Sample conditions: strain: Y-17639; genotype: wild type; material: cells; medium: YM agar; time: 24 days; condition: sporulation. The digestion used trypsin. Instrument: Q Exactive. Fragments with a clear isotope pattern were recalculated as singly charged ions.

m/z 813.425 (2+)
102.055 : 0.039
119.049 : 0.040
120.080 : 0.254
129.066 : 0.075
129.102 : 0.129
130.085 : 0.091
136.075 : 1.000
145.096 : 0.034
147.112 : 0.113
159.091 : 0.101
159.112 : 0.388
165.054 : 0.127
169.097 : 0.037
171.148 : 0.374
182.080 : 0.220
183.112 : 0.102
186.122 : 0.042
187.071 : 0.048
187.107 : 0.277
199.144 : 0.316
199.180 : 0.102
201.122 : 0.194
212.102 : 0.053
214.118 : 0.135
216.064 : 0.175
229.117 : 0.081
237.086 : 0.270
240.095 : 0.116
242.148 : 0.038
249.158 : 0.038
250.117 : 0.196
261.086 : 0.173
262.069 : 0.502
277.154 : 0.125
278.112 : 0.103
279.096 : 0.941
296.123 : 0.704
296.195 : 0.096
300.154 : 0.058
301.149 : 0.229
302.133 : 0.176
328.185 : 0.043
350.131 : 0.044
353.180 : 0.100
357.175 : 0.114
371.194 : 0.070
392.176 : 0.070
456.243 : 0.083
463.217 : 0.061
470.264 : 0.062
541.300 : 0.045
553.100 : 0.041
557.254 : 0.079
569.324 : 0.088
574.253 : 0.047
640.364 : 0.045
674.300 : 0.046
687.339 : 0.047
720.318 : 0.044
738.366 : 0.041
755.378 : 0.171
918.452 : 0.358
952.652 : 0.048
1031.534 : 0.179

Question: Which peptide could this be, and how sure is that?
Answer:
* VVEQLADYLISVNY, probability 0.99

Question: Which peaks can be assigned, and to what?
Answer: 182.080 (y1 +Y); 296.123 (y2 +N); 199.144 (b2 +VV); 328.185 (b3 +E); 456.243 (b4 +Q); 569.324 (b5 +L); 640.364 (b6 +A); 918.452 (b8 +DY); 1031.534 (b9 +L); 278.112 (y2-18); 279.096 (y2-17); 738.366 (b7-17); 171.148 (a2); 159.112 (int(SV-28)); 169.097 (int(SV-18)); 183.112 (int(IS-18)); 186.122 (int(VN-28)); 187.071 (int(AD)); 187.107 (int(SV)); 201.122 (int(IS)); 214.118 (int(VN)); 229.117 (int(VE)); 242.148 (int(QL)); 249.158 (int(YL-28)); 277.154 (int(YL)); 300.154 (int(LAD)); 301.149 (int(SVN)); 350.131 (int(ADY)); 353.180 (int(EQL-18)); 357.175 (int(VEQ)); 371.194 (int(EQL)); 463.217 (int(LADY)); 102.055 (imm. E); 136.075 (imm. Y)

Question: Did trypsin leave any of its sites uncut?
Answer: None.